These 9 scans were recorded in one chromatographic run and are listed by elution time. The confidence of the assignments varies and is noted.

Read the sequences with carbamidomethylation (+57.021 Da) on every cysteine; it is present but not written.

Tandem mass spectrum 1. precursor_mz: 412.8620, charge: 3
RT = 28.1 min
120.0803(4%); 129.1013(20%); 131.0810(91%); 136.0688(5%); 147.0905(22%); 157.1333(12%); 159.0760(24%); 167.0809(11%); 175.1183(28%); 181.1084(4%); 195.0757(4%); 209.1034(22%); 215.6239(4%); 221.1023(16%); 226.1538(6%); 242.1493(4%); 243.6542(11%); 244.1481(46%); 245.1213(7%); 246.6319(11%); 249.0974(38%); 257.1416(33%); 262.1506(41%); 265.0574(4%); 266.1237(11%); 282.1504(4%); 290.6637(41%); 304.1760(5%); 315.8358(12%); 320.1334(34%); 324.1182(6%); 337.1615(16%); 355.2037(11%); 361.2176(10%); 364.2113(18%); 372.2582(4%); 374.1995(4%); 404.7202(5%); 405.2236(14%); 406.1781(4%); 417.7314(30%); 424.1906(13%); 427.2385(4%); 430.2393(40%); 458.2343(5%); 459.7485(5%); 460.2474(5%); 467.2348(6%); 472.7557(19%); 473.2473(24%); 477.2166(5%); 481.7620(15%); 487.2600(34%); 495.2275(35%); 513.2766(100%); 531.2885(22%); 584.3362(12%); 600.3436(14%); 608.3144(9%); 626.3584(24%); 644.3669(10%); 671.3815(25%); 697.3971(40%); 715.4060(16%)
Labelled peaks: 175.1183: y1 +R, 262.1506: y2 +S, 361.2176: y3 +V, 159.0760: b2 +SA, 424.1906: b4 +QH, 495.2275: b5 +A, 608.3144: b6 +L, 245.1213: y2-NH3, 430.2393: y4-H3PO4, 215.6239: y4-H3PO4^2, 531.2885: y5-H3PO4, 644.3669: y6-H3PO4, 715.4060: y7-H3PO4, 406.1781: b4-H2O, 477.2166: b5-H2O, 131.0810: a2, 467.2348: a5, 337.1615: AQH internal
Suggested sequence: SAQHALTS[Phospho]VSR, 0.95
Modifications: phosphorylation on S8; Theoretical neutral mass: 1235.5660 Da; Cleavage: one end was not made by the enzyme

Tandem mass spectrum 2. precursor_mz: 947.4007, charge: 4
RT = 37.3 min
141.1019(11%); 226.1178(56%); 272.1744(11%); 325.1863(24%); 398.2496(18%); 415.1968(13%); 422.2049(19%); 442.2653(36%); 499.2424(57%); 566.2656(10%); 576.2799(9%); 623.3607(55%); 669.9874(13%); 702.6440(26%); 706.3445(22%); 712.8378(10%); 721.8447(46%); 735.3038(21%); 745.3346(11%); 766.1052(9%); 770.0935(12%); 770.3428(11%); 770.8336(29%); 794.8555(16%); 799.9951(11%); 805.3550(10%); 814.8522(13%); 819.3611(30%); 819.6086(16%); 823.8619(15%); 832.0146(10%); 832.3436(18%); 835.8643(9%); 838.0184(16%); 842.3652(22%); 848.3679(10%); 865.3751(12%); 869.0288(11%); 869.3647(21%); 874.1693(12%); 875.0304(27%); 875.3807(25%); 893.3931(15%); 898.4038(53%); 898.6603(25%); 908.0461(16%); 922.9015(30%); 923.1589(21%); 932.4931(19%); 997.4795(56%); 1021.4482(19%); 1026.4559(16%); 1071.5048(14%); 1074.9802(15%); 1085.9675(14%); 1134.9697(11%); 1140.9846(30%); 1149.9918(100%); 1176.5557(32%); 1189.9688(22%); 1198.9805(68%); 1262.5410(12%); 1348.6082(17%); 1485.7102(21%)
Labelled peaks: 706.3445: y8, 422.2049: y9^2 +H, 997.4795: y11 +PG, 499.2424: y11^2, 770.8336: y16^2, 735.3038: y22^3, 415.1968: b3 +IWD, 576.2799: y13-H3PO4^2, 721.8447: y16-H3PO4^2, 1485.7102: b15-H3PO4, 1074.9802: b21-H3PO4^2, 272.1744: a2, 922.9015: prec-H3PO4^4, 226.1178: PAG internal, 923.1589: prec-H3PO4^4 isotope
Suggested sequence: IWDPTPSHT[Phospho]PAGAATPGRGDT[Phospho]PGHAT[Phospho]PGHGGATSSAR, 0.20; IWDPT[Phospho]PSHTPAGAATPGRGDT[Phospho]PGHAT[Phospho]PGHGGATSSAR, 0.15; IWDPTPS[Phospho]HTPAGAATPGRGDT[Phospho]PGHAT[Phospho]PGHGGATSSAR, 0.10; IWDPTPSHTPAGAAT[Phospho]PGRGDT[Phospho]PGHAT[Phospho]PGHGGATSSAR, 0.05
Same sequence; the site is what is uncertain.

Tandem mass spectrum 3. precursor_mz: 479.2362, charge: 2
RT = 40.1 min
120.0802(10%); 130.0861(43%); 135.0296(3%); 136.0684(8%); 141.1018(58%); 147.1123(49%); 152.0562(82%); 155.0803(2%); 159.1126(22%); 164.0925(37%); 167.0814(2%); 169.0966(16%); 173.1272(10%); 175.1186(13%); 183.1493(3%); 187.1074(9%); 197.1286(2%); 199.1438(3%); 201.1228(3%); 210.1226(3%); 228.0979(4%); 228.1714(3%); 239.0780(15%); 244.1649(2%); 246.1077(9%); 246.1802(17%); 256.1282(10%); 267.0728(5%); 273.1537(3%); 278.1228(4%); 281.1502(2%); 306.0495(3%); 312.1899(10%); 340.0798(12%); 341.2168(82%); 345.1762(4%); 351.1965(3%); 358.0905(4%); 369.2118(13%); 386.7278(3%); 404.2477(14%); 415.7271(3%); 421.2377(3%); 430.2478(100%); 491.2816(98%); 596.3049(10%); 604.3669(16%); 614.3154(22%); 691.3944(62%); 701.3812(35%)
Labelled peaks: 147.1123: y1 +K, 246.1802: y2 +V, 404.2477: y4 +SA, 491.2816: y5 +S, 604.3669: y6 +I, 691.3944: y7 +S, 267.0728: b2 +S[Phospho]V, 130.0861: y1-NH3, 228.1714: y2-H2O, 386.7278: y8-H2O^2, 169.0966: b2-H3PO4, 256.1282: b3-H3PO4, 369.2118: b4-H3PO4, 614.3154: b7-H3PO4, 239.0780: a2, 430.2478: prec-H3PO4^2, 159.1126: VS-CO internal, 173.1272: SI-CO internal, 187.1074: VS internal, 201.1228: SI internal, 228.0979: SSA-H2O internal, 246.1077: SSA internal, 345.1762: SSAV internal
Suggested sequence: S[Phospho]VSISSAVK, 0.99
Modifications: phosphorylation on S1; Theoretical neutral mass: 956.4580 Da; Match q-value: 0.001; Cleavage: one end was not made by the enzyme

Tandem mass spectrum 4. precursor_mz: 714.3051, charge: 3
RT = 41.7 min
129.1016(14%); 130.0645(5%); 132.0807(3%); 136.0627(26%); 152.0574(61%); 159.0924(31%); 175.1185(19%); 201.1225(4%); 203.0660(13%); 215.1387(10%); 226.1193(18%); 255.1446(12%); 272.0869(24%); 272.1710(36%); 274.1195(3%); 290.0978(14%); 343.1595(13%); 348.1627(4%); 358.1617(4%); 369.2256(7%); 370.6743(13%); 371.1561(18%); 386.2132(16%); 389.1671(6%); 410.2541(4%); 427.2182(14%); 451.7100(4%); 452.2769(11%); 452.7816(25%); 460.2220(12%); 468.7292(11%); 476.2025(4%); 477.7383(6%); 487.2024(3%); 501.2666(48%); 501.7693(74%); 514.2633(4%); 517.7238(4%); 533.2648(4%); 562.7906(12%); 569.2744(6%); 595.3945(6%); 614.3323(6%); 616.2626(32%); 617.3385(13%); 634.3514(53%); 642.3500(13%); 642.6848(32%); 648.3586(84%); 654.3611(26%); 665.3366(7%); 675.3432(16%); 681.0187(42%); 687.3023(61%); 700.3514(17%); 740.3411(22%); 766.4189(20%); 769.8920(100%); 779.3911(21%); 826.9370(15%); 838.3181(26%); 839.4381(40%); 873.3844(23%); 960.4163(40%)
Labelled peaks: 175.1185: y1 +R, 272.1710: y2 +P, 386.2132: y3 +N, 616.2626: y5 +DD, 687.3023: y6 +A, 873.3844: y7 +W, 960.4163: y8 +S, 838.3181: b8, 476.2025: b9^2 +L, 255.1446: y2-NH3, 569.2744: b6-H3PO4, 740.3411: b8-H3PO4, 370.6743: b8-H3PO4^2, 427.2182: b9-H3PO4^2, 477.7383: b10-H3PO4^2, 517.7238: b10-H2O^2, 159.0924: immonium W
Suggested sequence: RGSAS[Phospho]QGNLTESWADDNPR, 0.60; RGS[Phospho]ASQGNLTESWADDNPR, 0.35
Same sequence; the site is what is uncertain.

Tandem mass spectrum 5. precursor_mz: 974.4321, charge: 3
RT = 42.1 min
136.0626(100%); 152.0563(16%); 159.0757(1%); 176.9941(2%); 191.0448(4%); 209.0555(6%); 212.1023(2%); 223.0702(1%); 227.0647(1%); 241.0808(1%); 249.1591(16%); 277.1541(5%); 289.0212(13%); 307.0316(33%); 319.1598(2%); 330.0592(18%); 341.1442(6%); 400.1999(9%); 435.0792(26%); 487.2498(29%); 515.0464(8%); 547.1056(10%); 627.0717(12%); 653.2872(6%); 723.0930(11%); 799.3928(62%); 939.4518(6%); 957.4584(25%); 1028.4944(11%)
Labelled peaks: 319.1598: y3 +GDK, 487.2498: y5 +PA, 799.3928: y9, 400.1999: y9^2, 957.4584: y11 +GT, 1028.4944: y12 +A, 277.1541: b2 +YI, 939.4518: y11-H2O, 249.1591: a2, 212.1023: PGG internal, 341.1442: PAGD internal
Suggested sequence: YISNTFS[Phospho]PSKAEGDSAGTAGTPGGTPAGDK, 0.30; YISNTFSPSKAEGDS[Phospho]AGTAGTPGGTPAGDK, 0.10; YISNTFSPS[Phospho]KAEGDSAGTAGTPGGTPAGDK, 0.05; YIS[Phospho]NTFSPSKAEGDSAGTAGTPGGTPAGDK, 0.05
Same sequence; the site is what is uncertain.

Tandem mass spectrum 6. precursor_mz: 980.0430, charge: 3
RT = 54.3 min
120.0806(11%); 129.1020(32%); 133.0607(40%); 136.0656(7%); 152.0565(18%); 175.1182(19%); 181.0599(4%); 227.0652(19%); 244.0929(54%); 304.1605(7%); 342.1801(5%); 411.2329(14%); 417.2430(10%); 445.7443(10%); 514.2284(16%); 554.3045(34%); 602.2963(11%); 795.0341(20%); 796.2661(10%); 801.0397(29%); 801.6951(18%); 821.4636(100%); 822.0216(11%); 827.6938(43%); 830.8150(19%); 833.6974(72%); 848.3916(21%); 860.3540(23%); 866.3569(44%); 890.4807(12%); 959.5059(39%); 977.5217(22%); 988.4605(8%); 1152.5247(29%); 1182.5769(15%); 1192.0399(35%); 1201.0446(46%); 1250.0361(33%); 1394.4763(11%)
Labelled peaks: 175.1182: y1 +R, 304.1605: y2 +E, 417.2430: y3 +L, 554.3045: y4 +H, 821.4636: y7 +PGI, 411.2329: y7^2, 988.4605: y8 +S[Phospho], 602.2963: y10^2 +KS, 244.0929: b2 +DQ, 890.4807: y8-H3PO4, 445.7443: y8-H3PO4^2, 977.5217: y9-H3PO4, 227.0652: b2-NH3, 342.1801: PPF internal, 514.2284: PPFGD internal, 120.0806: immonium F
Suggested sequence: DQPPFGDS[Phospho]DDS[Phospho]VEADKSS[Phospho]PGIHLER, 0.75

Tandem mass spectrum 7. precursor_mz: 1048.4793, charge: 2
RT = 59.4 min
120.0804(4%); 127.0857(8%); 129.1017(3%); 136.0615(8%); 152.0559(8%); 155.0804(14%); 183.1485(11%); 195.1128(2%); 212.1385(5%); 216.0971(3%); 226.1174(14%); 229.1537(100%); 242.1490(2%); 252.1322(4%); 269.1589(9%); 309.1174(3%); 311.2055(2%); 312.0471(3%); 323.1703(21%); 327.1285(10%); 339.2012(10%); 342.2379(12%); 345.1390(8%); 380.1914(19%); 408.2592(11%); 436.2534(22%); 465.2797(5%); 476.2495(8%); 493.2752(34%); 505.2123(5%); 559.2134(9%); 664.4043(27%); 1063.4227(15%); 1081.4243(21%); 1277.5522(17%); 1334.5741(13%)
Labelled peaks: 229.1537: y2 +PI, 342.2379: y3 +L, 664.4043: y6 +PPQ, 345.1390: b3 +ESQ, 327.1285: b3-H2O, 559.2134: b5-H2O, 1081.4243: b11-H3PO4, 1277.5522: b13-H3PO4, 1334.5741: b14-H3PO4, 127.0857: GP-CO internal, 155.0804: GP internal, 195.1128: PP internal, 216.0971: SQ internal, 226.1174: PQ internal, 242.1490: QL internal, 252.1322: GPP internal, 323.1703: PPQ internal, 339.2012: PQL internal, 380.1914: GPPQ internal, 436.2534: PPQL internal
Suggested sequence: ESQMTPSHGGS[Phospho]PVGPPQLPI, 0.60; ESQMT[Phospho]PSHGGSPVGPPQLPI, 0.20; ESQMTPS[Phospho]HGGSPVGPPQLPI, 0.05
Same sequence; the site is what is uncertain.

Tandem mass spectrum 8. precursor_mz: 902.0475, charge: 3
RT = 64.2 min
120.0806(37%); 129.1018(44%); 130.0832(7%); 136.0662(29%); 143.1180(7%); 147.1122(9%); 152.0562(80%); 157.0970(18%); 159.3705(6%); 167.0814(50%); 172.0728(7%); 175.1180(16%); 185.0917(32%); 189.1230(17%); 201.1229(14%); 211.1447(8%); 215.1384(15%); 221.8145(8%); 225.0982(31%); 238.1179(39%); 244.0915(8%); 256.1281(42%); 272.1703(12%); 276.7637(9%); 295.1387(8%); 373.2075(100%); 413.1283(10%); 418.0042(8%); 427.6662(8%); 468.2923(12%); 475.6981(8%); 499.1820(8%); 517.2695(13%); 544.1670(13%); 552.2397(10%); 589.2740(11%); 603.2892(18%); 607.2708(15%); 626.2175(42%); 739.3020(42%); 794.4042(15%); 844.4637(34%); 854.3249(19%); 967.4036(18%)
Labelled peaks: 189.1230: y2 +AV, 373.2075: y4 +PS, 589.2740: y6 +SE, 225.0982: b2 +SH, 626.2175: b6, 739.3020: b7 +I, 854.3249: b8 +D, 427.6662: b8^2, 967.4036: b9 +L, 475.6981: b9-NH3^2, 238.1179: PSA-H2O internal, 256.1281: PSA internal, 120.0806: immonium F
Suggested sequence: SHDDGNIDLES[Phospho]DSFLKFDSEPSAV, 0.30; SHDDGNIDLESDS[Phospho]FLKFDSEPSAV, 0.30; SHDDGNIDLESDSFLKFDS[Phospho]EPSAV, 0.30
Same sequence; the site is what is uncertain.

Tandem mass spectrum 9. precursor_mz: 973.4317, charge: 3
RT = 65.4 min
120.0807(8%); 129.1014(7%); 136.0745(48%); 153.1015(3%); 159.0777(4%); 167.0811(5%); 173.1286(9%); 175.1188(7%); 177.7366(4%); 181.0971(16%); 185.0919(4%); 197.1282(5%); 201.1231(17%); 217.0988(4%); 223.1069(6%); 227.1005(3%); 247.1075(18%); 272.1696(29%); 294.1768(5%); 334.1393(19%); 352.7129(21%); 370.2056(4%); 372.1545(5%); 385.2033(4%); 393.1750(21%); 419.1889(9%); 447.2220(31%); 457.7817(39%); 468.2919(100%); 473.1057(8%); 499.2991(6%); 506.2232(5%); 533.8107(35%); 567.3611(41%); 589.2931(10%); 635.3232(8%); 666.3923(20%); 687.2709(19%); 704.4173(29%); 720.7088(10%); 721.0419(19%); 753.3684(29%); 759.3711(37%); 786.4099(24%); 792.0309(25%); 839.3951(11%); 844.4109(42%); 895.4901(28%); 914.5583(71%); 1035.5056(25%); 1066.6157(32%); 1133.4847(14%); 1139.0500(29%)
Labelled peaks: 175.1188: y1 +R, 272.1696: y2 +P, 468.2919: y4 +PV, 567.3611: y5 +V, 704.4173: y6 +H, 352.7129: y6^2, 914.5583: y8 +PL, 457.7817: y8^2, 635.3232: y11^2 +SST[Phospho], 844.4109: y15^2, 201.1231: b2 +IS, 499.2991: y9-H3PO4^2, 447.2220: b4-H3PO4, 1133.4847: b10-H3PO4, 173.1286: a2, 159.0777: AS internal, 167.0811: PS-H2O internal, 185.0919: PS internal, 197.1282: PV internal, 227.1005: PE internal, 419.1889: PSYA internal, 506.2232: PSYAS internal, 687.2709: PPES[Phospho]PV internal, 136.0745: immonium Y
Suggested sequence: ISYT[Phospho]PPES[Phospho]PVPSYASST[Phospho]PLHVPVPR, 0.65; ISYT[Phospho]PPES[Phospho]PVPSYAS[Phospho]STPLHVPVPR, 0.10; ISYT[Phospho]PPES[Phospho]PVPSYASS[Phospho]TPLHVPVPR, 0.05
Same sequence; the site is what is uncertain.

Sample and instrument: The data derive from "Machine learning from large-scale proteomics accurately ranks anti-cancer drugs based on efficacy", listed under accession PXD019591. Sample species: Homo sapiens. Proteomic and phosphoproteomic profiling of a panel of AML, esophageal and hepatocellular carcinoma cell lines, each grown in three independent cultures, to train a machine learning model that ranks anti-cancer drugs by efficacy. Runs are basal profiles without drug treatment. Protease for the digest: trypsin. Instrument | Q Exactive Plus.